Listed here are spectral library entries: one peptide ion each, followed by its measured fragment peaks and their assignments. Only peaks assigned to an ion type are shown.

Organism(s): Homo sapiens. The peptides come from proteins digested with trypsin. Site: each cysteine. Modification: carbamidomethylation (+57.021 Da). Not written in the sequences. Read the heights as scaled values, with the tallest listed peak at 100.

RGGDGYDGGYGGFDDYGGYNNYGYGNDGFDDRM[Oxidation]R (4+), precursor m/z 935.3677
BEGIN PEAKS
262.119:8 <int(GGF)>
263.102:10 <int(FD)>
278.112:15 <int(YN)>
361.150:9 <b7++>
377.146:13 <int(GGFD)>
378.131:12 <int(FDD)>
386.180:27 <b4>
389.660:13 <b8++>
414.257:9 <y3-CH4SO>
443.202:9 <b5>
456.703:8 <y7++>
478.253:14 <y3>
528.212:12 <b11++>
593.278:17 <y4>
599.750:10 <y10++>
606.264:16 <b6>
677.792:8 <y12-CH4SO++>
709.793:26 <y12++>
721.292:39 <b7>
745.272:7 <b15++>
778.310:16 <b8>
791.325:10 <y13++>
807.341:9 <a9>
818.321:8 <b9-NH3>
835.330:100 <b9>
895.357:10 <y23+++>
905.354:25 <y15++>
912.391:16 <y7>
970.396:21 <a10>
978.367:9 <y16-NH3++>
986.894:13 <y16++>
998.394:66 <b10>
1011.917:45 <y18-CH4SO++>
1015.401:36 <y17++>
1035.401:20 <y18-NH3++>
1043.920:74 <y18++>
1055.425:30 <b11>
1093.457:26 <y19-CH4SO++>
1112.444:87 <b12>
1125.435:20 <y19++>
1182.970:25 <y20++>
1208.472:17 <y21-CH4SO++>
1231.482:18 <y21-H2O++>
1231.958:13 <y21-NH3++>
1240.476:31 <y21++>
1259.485:13 <b13>
1314.013:11 <y22++>
1343.535:11 <y11-H2O>
1371.010:12 <y24++>
1489.570:28 <b15>
END PEAKS
Est. probability: 99%

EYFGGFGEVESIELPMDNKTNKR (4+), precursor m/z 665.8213
BEGIN PEAKS
183.113:4 <int(SI-H2O)>
187.071:13 <int(GE)>
199.071:7 <int(ES-H2O)>
201.123:21 <int(SI)>
205.097:19 <int(FG)>
215.139:14 <int(IE-CO)>
217.082:4 <int(ES)>
229.119:14 <int(EV)>
243.134:13 <int(IE)>
262.119:14 <int(FGG)>
265.118:35 <a2>
275.102:7 <b2-H2O>
286.140:4 <int(GEV)>
293.113:12 <b2>
312.156:9 <int(ESI-H2O)>
330.166:20 <int(ESI)>
334.139:8 <int(FGE)>
344.129:7 <int(PMD)>
368.528:5 <y9+++>
380.726:5 <y6++>
391.162:4 <int(GFGE)>
417.257:3 <y3>
422.170:14 <b3-H2O>
459.209:9 <int(ESIE)>
479.193:8 <b4-H2O>
503.759:5 <y8++>
518.308:8 <y4>
536.212:19 <b5-H2O>
543.773:8 <y9-NH3++>
552.285:100 <y9++>
608.827:37 <y10++>
646.403:4 <y5>
673.350:34 <y11++>
683.285:7 <b6-H2O>
701.292:4 <b6>
729.893:16 <y12++>
740.298:8 <b7-H2O>
758.311:6 <b7>
760.447:19 <y6>
773.406:33 <y13++>
828.922:9 <y14-H2O++>
829.424:11 <y14-NH3++>
837.929:26 <y14++>
859.365:3 <a8>
869.342:10 <b8-H2O>
875.473:13 <y7>
887.352:9 <b8>
887.479:6 <y15++>
968.411:5 <b9-H2O>
971.486:3 <y17-H2O++>
980.498:9 <y17++>
980.995:12 <y17++ isotope>
986.422:6 <b9>
1006.515:8 <y8>
1086.536:4 <y9-NH3>
1103.562:74 <y9>
1184.484:4 <b11-H2O>
1216.642:7 <y10>
1345.673:5 <y11>
END PEAKS
Est. probability: 99%